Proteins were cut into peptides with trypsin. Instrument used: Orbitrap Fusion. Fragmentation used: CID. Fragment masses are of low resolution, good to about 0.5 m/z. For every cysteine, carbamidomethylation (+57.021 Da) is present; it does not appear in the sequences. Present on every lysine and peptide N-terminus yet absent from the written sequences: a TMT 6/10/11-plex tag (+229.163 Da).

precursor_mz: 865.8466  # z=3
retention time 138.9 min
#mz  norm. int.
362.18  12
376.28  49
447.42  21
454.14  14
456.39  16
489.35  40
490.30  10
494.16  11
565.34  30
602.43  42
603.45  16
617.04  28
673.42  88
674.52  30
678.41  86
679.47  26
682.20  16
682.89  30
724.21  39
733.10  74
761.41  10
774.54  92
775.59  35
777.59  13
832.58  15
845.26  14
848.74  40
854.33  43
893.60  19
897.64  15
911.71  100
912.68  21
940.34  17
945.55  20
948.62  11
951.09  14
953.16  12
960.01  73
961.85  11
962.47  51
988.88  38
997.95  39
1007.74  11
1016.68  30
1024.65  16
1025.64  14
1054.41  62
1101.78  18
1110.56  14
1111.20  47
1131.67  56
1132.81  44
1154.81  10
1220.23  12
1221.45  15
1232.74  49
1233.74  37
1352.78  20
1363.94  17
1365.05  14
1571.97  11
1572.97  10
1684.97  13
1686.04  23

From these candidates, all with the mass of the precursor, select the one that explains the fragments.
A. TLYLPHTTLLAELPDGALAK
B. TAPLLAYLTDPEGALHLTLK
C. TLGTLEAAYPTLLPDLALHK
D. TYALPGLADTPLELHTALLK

The answer is D, TYALPGLADTPLELHTALLK. b and y ion matches: 5 for A, 9 for B, 6 for C and 26 for D.

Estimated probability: 0.99
Labelled peaks:
| m/z | ion |
|---|---|
| 376.28 | y1 |
| 456.39 | y6++ |
| 489.35 | y2 |
| 490.30 | y2 isotope |
| 494.16 | b2 |
| 565.34 | b3 |
| 602.43 | y3 |
| 603.45 | y3 isotope |
| 617.04 | b10++ |
| 673.42 | y4 |
| 674.52 | y4 isotope |
| 678.41 | b4 |
| 679.47 | b4 isotope |
| 682.89 | y10++ |
| 733.10 | y11++ |
| 774.54 | y5 |
| 775.59 | y5 isotope |
| 777.59 | b13-H2O++ |
| 832.58 | b6 |
| 893.60 | y6-H2O |
| 911.71 | b15++ or y6 |
| 945.55 | b7 |
| 953.16 | b16-H2O++ |
| 960.01 | y16++ |
| 962.47 | b16++ |
| 997.95 | b17++ |
| 1024.65 | y7 |
| 1054.41 | b18++ |
| 1101.78 | b19-H2O++ |
| 1110.56 | b19++ |
| 1131.67 | b9 |
| 1132.81 | b9 isotope |
| 1232.74 | b10 |
| 1233.74 | b10 isotope |
| 1363.94 | y10 |
| 1365.05 | y10 isotope |
| 1571.97 | b13 |
| 1572.97 | b13 isotope |
| 1684.97 | b14 |